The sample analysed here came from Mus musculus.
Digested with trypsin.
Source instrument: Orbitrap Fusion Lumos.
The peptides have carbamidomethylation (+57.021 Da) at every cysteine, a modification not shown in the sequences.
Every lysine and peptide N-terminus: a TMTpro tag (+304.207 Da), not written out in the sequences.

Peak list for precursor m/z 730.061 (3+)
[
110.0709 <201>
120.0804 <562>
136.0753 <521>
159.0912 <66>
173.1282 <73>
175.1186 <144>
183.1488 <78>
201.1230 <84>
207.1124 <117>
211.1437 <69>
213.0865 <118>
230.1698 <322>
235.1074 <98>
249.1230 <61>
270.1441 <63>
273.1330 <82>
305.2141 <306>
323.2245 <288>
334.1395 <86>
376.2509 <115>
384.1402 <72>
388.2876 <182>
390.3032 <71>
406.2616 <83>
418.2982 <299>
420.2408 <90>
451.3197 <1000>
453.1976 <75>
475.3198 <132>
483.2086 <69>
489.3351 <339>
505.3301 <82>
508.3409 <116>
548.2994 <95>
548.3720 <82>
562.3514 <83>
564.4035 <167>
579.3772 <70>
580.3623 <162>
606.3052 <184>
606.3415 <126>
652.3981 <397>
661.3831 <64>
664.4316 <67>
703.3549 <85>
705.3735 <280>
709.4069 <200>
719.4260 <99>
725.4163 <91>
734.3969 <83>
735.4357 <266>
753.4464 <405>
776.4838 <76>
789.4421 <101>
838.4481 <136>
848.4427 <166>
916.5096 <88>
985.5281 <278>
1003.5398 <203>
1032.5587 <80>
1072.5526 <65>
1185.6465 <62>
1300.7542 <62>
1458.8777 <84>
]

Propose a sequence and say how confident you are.
IAYTYSISFEEEK - 99%

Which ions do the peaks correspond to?
y1+ 451.3197, imm. F 120.0804, imm. Y 136.0753, b4+ 753.4464, b3+ 652.3981, b2+ 489.3351, cleaved tag 305.2141, b1+ 418.2982, b4-H2O+ 735.4357, b6+ 1003.5398, y3+ 709.4069, y2+ 580.3623, y4+ 838.4481, internal AY-CO 207.1124, internal AY 235.1074, b5+ 916.5096, internal SI 201.1230, y2-H2O+ 562.3514, internal SI-CO 173.1282, a1+ 390.3032, y6+ 1072.5526

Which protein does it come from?
Transmembrane 9 superfamily member 2 (Tm9sf2, P58021), residues 266 to 278.

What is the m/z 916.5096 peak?
The ion at m/z 916.5096 is b5+, corresponding to the first 5 residues (IAYTY), charge 1+.